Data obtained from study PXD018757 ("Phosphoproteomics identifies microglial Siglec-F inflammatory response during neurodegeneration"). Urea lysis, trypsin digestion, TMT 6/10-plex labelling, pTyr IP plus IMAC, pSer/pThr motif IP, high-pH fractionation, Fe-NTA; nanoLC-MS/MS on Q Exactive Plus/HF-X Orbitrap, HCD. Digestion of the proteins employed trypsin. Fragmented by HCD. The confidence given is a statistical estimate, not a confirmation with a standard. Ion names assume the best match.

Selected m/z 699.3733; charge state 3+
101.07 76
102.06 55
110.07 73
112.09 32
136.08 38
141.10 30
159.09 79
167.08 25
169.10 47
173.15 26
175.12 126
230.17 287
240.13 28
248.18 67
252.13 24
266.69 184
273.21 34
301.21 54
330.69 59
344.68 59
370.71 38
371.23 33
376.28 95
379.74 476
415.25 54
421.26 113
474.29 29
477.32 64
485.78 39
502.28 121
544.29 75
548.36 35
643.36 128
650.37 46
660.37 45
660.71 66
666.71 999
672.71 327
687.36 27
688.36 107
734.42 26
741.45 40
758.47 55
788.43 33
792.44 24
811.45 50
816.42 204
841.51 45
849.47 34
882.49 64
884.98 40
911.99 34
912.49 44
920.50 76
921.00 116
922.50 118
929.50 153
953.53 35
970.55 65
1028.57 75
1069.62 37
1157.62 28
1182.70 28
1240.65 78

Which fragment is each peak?
| m/z | ion |
|---|---|
| 101.07 | immonium Q |
| 102.06 | immonium E |
| 112.09 | immonium R-NH3 |
| 159.09 | immonium W |
| 175.12 | y1 |
| 230.17 | whole tag |
| 266.69 | y2++ |
| 273.21 | a1 |
| 301.21 | b1 |
| 371.23 | y4-NH3++ |
| 379.74 | y4++ |
| 415.25 | b2 |
| 421.26 | y5-H3PO4++ |
| 474.29 | a3 |
| 485.78 | y6-H3PO4++ |
| 502.28 | b3 |
| 660.37 | a4 |
| 666.71 | precursor-H3PO4+++ |
| 688.36 | b4 |
| 741.45 | y4-NH3 |
| 758.47 | y4 |
| 788.43 | a5 |
| 792.44 | y11-H3PO4++ |
| 816.42 | b5 |
| 841.51 | y5-H3PO4 |
| 849.47 | y12-H3PO4++ |
| 929.50 | b6 |
| 970.55 | y6-H3PO4 |
| 1028.57 | b7 |
| 1069.62 | y7-H3PO4 |
| 1157.62 | b8 |
| 1182.70 | y8-H3PO4 |
| 1240.65 | b9-H3PO4 |

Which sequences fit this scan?
[TMT6plex]-ANSWQLVET[Phospho]PEK[TMT6plex]R
Match confidence: 99%